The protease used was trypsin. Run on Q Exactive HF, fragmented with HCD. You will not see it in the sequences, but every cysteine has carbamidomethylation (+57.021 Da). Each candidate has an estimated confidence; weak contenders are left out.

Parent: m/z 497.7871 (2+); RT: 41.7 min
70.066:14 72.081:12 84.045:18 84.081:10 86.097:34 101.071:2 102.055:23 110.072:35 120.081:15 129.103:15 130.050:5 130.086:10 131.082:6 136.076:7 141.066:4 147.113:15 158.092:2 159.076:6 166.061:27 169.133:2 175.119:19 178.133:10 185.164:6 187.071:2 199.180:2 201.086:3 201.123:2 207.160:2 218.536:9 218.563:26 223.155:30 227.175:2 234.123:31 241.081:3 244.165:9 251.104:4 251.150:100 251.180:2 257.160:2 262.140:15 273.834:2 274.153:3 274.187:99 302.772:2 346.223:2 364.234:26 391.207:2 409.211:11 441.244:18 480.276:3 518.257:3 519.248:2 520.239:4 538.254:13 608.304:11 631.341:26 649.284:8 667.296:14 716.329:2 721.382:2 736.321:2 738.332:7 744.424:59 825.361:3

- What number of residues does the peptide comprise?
  Its length is 8 residues.

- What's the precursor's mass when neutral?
  With 1.00728 as the proton mass, (m/z − 1.00728) × 2 = 993.560 Da.

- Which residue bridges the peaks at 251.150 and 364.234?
  Observed difference: 113.084. Matching residue: leucine or isoleucine (L/I). Residue mass: 113.084.

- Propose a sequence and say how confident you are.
  LHLIEDVR
Chance of being right: 0.99
Also possible: nothing close

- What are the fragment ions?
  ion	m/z
immonium V	72.081
immonium E-H2O	84.045
immonium L/I	86.097
immonium E	102.055
immonium H	110.072
y1-NH3	158.092
y1	175.119
internal LI-CO	199.180
a2	223.155
internal LI	227.175
b2	251.150
y2-NH3	257.160
y2	274.187
b3-H2O	346.223
b3	364.234
y7++	441.244
y4	518.257
y5	631.341
b6	721.382
y6	744.424

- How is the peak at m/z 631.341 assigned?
  The peak at m/z 631.341 comes from y5, that is, the last 5 residues (IEDVR), charge 1+.

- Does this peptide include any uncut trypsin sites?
  No.

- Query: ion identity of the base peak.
  That peak, m/z 251.150, is b2: the first 2 residues (LH), charge 1+.

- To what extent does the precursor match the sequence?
  The computed m/z is 497.7876; the error is therefore -1.1 ppm.